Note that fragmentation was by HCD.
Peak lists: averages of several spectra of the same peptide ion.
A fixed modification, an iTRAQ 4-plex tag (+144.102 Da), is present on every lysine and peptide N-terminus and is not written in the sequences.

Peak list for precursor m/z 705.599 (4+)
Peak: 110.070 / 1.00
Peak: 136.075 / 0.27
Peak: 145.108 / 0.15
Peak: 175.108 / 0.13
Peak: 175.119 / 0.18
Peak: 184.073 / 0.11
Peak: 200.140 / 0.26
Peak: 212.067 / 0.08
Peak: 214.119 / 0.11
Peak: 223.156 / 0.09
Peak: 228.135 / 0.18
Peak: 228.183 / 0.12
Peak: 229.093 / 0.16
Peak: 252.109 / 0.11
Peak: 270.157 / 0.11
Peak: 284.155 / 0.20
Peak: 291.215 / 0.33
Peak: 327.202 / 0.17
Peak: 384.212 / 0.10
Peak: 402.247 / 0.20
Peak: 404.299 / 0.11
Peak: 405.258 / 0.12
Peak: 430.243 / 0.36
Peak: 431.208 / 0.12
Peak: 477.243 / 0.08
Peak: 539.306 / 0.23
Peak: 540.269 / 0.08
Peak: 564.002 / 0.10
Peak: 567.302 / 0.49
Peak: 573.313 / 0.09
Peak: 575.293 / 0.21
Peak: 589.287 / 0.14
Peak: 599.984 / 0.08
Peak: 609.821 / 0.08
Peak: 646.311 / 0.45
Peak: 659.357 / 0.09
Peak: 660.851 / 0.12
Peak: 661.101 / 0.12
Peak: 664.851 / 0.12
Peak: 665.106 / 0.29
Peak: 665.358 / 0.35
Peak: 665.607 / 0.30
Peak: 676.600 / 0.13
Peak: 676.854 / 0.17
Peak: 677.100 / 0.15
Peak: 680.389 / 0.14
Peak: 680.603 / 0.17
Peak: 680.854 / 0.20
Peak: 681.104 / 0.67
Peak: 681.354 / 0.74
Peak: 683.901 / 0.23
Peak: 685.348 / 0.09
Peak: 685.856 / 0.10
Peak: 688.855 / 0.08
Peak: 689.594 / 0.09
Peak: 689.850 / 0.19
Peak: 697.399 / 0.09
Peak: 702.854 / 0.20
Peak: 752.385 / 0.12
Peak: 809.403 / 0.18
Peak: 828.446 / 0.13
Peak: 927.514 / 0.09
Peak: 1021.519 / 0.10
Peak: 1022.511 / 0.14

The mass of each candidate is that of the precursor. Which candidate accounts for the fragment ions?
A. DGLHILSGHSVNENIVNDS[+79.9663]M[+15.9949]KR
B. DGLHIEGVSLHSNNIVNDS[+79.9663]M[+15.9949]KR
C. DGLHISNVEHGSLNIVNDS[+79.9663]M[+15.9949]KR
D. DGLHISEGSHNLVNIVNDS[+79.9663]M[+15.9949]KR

It is D, DGLHISEGSHNLVNIVNDS[+79.9663]M[+15.9949]KR.

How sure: very high
What each peak is: {"H immonium": 110.07, "parent-98(4+) iso1": 681.35, "parent-98(4+)": 681.10, "b4": 567.30, "b11(2+)": 646.31, "b3": 430.24, "int NL-28": 200.14, "a4": 539.31, "b12(2+)": 702.85, "a3": 402.25, "b4(2+)": 284.16, "parent-64(4+) iso1": 689.85, "y1": 175.12, "int NL": 228.14, "b14(2+)": 809.40, "int NLV": 327.20, "cleaved tag": 145.11, "b5": 680.39, "b10(2+)": 589.29, "b9-18": 1022.51, "b11(3+)": 431.21, "b13(2+)": 752.39, "int HN": 252.11, "int VN": 214.12, "b6(2+)": 384.21, "b18-17(2+)": 1021.52, "parent-64(4+)": 689.59, "y10-98(2+)": 659.36, "y9-98(2+)": 609.82, "b8(2+)": 477.24}